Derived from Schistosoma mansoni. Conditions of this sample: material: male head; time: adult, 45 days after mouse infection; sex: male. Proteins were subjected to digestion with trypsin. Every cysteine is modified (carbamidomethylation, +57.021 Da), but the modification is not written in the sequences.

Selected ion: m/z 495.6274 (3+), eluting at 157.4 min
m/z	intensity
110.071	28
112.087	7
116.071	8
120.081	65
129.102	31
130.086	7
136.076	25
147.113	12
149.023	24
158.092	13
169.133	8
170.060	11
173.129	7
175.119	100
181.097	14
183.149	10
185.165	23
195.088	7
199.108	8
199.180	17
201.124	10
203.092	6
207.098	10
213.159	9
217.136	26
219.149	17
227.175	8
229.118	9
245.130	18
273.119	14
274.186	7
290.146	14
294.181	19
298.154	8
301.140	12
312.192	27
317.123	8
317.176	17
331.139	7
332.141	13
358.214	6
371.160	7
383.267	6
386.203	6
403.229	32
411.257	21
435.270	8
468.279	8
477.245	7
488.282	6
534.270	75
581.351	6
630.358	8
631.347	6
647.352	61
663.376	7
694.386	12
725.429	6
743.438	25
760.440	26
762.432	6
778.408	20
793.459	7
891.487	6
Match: WKPTLVLLMIDR, 0.99
Modified residues: none
Chemical formula: C70H117N17O16S
Precursor mass error: +1.3 ppm
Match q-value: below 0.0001
Protein match: Actin-related protein 2/3 complex subunit (A0A5K4F1Q8)
Position in protein: 91-102
Protein's organism: Schistosoma mansoni
Observed mass: 1483.860 Da
Order taken from the database: W1-K2, P3-V6
Matched peaks:
  112.09 imm(R-NH3)
  158.09 b2²⁺
  175.12 y1
  273.12 y2-NH3
  290.15 y2
  294.18 internal-PTL-H2O
  298.15 b2-NH3
  312.19 internal-PTL
  358.21 internal-LLM
  386.20 y3-NH3
  403.23 y3
  411.26 internal-PTLV
  534.27 y4
  647.35 y5
  725.43 b6
  760.44 y6